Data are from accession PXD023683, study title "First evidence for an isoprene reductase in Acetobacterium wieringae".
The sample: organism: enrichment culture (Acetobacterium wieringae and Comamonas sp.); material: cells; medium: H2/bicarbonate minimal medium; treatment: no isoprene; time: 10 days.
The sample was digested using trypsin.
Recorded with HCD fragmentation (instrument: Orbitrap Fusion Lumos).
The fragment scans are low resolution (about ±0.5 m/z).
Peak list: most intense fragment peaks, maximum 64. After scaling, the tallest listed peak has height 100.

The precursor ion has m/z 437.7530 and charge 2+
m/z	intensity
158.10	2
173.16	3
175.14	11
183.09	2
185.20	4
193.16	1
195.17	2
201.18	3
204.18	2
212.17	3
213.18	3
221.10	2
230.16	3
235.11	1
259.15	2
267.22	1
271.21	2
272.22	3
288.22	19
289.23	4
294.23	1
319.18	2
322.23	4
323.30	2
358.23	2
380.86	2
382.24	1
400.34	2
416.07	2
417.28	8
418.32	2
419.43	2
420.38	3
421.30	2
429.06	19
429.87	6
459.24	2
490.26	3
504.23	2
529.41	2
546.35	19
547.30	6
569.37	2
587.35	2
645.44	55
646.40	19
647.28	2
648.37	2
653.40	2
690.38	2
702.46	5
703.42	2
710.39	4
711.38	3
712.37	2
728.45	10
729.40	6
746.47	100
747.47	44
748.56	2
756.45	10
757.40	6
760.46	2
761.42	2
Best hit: KTVEEIR
Reliability: 99%
Monoisotopic mass: 873.4920 Da; Error: -0.6 ppm; Matched intensity: 72%; Cleavages seen: 6 of 6; Neutral mass: 873.491 Da; Residues whose order the peaks leave open: none
Annotation:
y1-17	158.10
y1	175.14
b2-18	212.17
b2	230.16
y2-17	271.21
y2	288.22
y3	417.28
y3 M+1	418.32
prec-18(2+)	429.06
y4	546.35
y4 M+1	547.30
y5	645.44
y5 M+1	646.40
y6-18	728.45
y6	746.47
y6 M+1	747.47